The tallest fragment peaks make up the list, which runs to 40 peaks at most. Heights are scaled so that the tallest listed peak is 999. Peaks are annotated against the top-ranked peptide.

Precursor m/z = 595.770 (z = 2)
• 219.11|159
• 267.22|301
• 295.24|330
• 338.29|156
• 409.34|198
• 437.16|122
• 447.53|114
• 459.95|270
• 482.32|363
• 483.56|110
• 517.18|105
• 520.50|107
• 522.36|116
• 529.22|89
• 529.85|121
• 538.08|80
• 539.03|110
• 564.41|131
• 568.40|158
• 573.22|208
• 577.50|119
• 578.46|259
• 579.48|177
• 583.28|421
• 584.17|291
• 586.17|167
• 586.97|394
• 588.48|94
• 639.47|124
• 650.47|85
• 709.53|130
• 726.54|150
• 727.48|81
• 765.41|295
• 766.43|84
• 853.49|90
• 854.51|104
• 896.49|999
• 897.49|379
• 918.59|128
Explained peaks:
338.29	y(2) +YR
409.34	y(3) +A
522.36	y(4) +I
650.47	y(5) +Q
896.49	y(7) +MD
295.24	b(2) +YM
853.49	b(7)
267.22	a(2)
765.41	y(6) or b(6)-NH3
586.97	prec-H2O++
897.49	y(7) isotope
Call: YMMDQIAYR - 0.99
Mods: none
Formula: C52H79N13O15S2
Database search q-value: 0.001
Observed mass: 1189.525 Da
Order not fixed by the main ion series: Y1-M2, M3-D4, Y8-R9

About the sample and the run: Organisms in this study: Bathymodiolus thermophilus and Bathymodiolus azoricus. The sample: material: gill tissue. Enzyme used for proteolysis: trypsin. MS2 resolution: low (0.5 m/z tolerance).